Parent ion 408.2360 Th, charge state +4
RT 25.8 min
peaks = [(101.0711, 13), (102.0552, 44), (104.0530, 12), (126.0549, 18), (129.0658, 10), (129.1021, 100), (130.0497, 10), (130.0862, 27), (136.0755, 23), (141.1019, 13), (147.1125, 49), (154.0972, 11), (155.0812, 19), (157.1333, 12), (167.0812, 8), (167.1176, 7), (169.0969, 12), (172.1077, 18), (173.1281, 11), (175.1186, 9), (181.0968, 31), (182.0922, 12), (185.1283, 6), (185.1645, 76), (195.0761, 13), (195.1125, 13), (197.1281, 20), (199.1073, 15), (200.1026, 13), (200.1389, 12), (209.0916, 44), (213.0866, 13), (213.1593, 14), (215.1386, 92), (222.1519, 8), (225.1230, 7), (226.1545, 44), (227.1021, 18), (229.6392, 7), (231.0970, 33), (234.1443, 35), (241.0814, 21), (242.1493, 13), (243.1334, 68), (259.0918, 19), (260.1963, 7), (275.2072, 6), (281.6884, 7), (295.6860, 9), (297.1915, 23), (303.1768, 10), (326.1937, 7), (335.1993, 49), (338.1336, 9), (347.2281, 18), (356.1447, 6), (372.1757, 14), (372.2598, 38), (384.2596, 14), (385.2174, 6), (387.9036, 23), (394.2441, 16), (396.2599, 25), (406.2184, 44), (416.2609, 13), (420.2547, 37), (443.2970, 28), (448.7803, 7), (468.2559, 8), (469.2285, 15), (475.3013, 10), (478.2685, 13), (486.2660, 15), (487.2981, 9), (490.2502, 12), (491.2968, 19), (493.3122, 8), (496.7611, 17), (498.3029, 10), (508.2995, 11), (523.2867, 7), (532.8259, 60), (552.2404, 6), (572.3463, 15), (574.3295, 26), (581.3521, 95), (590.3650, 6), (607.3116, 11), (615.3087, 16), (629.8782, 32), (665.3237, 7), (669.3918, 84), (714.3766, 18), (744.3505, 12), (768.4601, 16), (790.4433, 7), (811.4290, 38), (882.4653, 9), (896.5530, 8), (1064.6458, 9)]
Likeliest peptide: IEEPPPAKVPEAPKK
Conf.: firm, 99%
Lower-ranked matches: none
PTMs: none; Formula: C75H124N18O22; Calculated monoisotopic mass: 1628.9138 Da; Error: +0.7 ppm; Share of listed intensity explained: 49%; From protein: Titin (TTN, Q8WZ42); Organism: Homo sapiens; Stretches of unproven order: I1-E2, P6-A7, P10-E11
Fragment annotation:
| m/z | ion |
|---|---|
| 102.06 | Imm-E |
| 129.10 | y1-H2O |
| 130.09 | y1-NH3 |
| 147.11 | y1 |
| 215.14 | a2 |
| 222.15 | y4^2 |
| 225.12 | b2-H2O |
| 243.13 | b2 |
| 275.21 | y2 |
| 297.19 | internal-PAK |
| 326.19 | y6-H2O^2 |
| 335.20 | y6^2 |
| 338.13 | internal-EEP-H2O |
| 356.14 | internal-EEP |
| 372.18 | b3 |
| 372.26 | y3 |
| 387.90 | y11^3 |
| 394.24 | internal-PPAK |
| 396.26 | internal-PAKV |
| 420.25 | y12^3 |
| 443.30 | y4 |
| 448.78 | y8^2 |
| 469.23 | b4 |
| 491.30 | internal-PPPAK |
| 493.31 | internal-PPAKV |
| 523.29 | internal-PEAPK |
| 532.83 | y10^2 |
| 581.35 | y11^2 |
| 590.37 | internal-PPPAKV |
| 629.88 | y12^2 |
| 669.39 | y6 |
| 768.46 | y7 |
| 896.55 | y8 |
| 1064.65 | y10 |
Likely co-fragmented peptide: VIQAPSETHIK (3+), giving b2 213.16, y2 260.20, y4 498.30, y6 714.38, y7 811.43, y8 882.47

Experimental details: The sample under study is from Homo sapiens. The sample: method: strong cation exchange fractionation; extract: strong cation exchange peptide fraction; fraction: SCX fraction 4. Cleaved with trypsin. Fragmentation type: HCD.